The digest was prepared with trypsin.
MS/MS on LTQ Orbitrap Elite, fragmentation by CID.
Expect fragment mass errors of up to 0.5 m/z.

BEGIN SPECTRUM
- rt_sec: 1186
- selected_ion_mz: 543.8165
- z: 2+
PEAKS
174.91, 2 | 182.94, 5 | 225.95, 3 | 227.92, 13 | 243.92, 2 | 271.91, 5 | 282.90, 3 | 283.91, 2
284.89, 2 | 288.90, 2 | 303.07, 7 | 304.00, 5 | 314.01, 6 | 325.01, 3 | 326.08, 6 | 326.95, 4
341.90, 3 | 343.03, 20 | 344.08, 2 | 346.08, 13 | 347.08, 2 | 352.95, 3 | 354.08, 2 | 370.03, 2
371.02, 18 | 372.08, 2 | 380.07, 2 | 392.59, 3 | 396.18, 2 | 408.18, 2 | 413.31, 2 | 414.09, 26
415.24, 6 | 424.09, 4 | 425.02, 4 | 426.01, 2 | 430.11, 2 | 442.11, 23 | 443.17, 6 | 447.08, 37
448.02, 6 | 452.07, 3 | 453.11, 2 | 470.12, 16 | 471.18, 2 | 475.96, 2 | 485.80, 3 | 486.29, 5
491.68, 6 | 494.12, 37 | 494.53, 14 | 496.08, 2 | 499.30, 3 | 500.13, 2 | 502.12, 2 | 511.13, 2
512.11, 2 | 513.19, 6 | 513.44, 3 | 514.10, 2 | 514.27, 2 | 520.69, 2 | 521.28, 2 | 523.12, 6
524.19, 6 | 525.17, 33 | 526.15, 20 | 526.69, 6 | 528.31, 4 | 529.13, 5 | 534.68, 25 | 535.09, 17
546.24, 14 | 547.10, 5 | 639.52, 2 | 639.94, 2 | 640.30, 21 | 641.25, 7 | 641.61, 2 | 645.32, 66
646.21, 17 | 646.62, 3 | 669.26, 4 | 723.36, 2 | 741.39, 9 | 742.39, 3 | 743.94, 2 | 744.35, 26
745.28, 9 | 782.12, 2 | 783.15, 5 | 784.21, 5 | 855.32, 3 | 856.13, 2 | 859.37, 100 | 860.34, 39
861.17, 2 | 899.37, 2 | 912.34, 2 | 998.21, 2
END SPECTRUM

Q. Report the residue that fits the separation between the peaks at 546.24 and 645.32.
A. The observed gap, 99.08, agrees with the residue mass of valine (V), 99.07.

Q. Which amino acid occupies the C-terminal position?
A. R, arginine.

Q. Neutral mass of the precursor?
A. Take the m/z, subtract 1.00728, multiply what remains by 2, and you get 1085.618 Da.

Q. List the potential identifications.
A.
- VKDVVVTGNR (confident, 99%)

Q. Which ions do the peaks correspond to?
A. 325.01 -> b(3)-H2O+; 326.08 -> b(3)-NH3+; 343.03 -> b(3)+; 346.08 -> y(3)+; 414.09 -> a(4)+; 424.09 -> b(4)-H2O+; 442.11 -> b(4)+; 443.17 -> b(4)+ iso1; 447.08 -> y(4)+; 448.02 -> y(4)+ iso1; 494.12 -> y(9)++; 524.19 -> b(5)-NH3+; 534.68 -> precursor-H2O++; 546.24 -> y(5)+; 547.10 -> y(5)+ iso1; 640.30 -> b(6)+; 641.25 -> b(6)+ iso1; 645.32 -> y(6)+; 646.21 -> y(6)+ iso1; 723.36 -> b(7)-H2O+; 741.39 -> b(7)+; 742.39 -> b(7)+ iso1; 744.35 -> y(7)+; 745.28 -> y(7)+ iso1; 859.37 -> y(8)+; 860.34 -> y(8)+ iso1; 912.34 -> b(9)+

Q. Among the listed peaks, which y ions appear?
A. y3, y4, y5, y6, y7, y8 and y9.

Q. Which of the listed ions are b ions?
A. b3, b4, b6, b7 and b9.